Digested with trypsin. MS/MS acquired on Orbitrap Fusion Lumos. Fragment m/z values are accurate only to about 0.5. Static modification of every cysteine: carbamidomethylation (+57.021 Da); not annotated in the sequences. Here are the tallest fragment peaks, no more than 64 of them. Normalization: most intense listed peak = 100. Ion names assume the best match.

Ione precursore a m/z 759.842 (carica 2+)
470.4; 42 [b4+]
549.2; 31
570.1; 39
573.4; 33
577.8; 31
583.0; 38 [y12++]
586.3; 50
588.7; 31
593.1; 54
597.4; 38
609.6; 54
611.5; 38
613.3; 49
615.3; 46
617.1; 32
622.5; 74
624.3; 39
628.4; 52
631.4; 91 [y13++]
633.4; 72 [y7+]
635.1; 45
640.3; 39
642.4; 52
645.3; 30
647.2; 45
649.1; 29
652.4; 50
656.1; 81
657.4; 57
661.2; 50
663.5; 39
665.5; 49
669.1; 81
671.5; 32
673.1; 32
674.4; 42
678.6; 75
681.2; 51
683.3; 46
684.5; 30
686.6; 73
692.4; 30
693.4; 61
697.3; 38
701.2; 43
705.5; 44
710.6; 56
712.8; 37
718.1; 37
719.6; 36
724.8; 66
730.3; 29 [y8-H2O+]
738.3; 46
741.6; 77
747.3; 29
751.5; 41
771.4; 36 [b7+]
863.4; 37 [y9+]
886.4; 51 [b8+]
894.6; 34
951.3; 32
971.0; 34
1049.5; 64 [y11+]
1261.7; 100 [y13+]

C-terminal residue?
The residue is arginine (R).

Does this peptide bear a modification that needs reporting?
No, there is none to report.

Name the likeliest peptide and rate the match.
TRPDADDDGSATAAR
Match probability: 0.99

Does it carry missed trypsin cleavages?
No, none.

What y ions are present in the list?
y7, y9, y11, y12 and y13.

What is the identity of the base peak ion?
The ion at m/z 1261.7 is y13+, corresponding to the last 13 residues (PDADDDGSATAAR), charge 1+.